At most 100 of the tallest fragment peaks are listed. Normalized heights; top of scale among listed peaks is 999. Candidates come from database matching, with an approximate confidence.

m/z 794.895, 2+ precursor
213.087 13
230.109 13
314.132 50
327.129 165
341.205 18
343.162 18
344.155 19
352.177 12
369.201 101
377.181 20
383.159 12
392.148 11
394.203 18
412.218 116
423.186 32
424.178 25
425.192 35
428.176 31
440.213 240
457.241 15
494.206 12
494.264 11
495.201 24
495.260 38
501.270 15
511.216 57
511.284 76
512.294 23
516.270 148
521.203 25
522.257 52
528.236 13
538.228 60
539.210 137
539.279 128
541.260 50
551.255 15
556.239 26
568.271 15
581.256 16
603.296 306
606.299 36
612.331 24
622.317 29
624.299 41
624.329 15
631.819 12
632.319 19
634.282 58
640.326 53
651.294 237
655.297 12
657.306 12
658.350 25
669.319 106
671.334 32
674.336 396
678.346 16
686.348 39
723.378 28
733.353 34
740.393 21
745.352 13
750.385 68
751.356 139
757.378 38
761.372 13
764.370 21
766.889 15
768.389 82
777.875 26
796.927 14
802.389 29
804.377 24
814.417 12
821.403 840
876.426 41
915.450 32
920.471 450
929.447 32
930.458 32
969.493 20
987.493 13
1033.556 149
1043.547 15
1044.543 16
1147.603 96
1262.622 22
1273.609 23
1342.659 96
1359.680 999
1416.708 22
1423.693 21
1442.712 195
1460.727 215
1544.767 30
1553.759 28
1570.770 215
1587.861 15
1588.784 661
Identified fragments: 369.201 (y3 +GHR); 516.270 (y4 +F); 603.296 (y5 +S); 674.336 (y6 +A); 821.403 (y7 +F); 920.471 (y8 +V); 1033.556 (y9 +L); 1147.603 (y10 +N); 1262.622 (y11 +D); 631.819 (y11++); 1359.680 (y12 +P); 1460.727 (y13 +T); 556.239 (b6); 669.319 (b7 +L); 768.389 (b8 +V); 915.450 (b9 +F); 352.177 (y3-NH3); 657.306 (y6-NH3); 804.377 (y7-NH3); 1342.659 (y12-NH3); 671.334 (y12-H2O++); 1442.712 (y13-H2O); 757.378 (y14-H2O++); 424.178 (b5-H2O); 538.228 (b6-H2O); 539.210 (b6-NH3); 750.385 (b8-H2O); 751.356 (b8-NH3); 740.393 (a8); 1588.784 (precursor); 213.087 (internal PD); 314.132 (internal TPD); 327.129 (internal PDN); 343.162 (internal DNL); 428.176 (internal TPDN); 440.213 (internal PDNL); 539.279 (internal PDNLV); 686.348 (internal PDNLVF)
Leading candidate: GATPDNLVFASFGHR - almost certain
Backbone bonds with an ion: 11 of 14
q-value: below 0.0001
Neutral mass: 1587.775 Da
Residues whose order the peaks leave open: G1-A2, G13-R15

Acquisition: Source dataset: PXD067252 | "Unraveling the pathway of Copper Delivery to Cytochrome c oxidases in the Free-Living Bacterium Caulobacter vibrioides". Organism: Caulobacter vibrioides NA1000. Experimental condition: strain: NA1000; material: whole cells. The digesting enzyme was trypsin. Recorded on timsTOF Pro.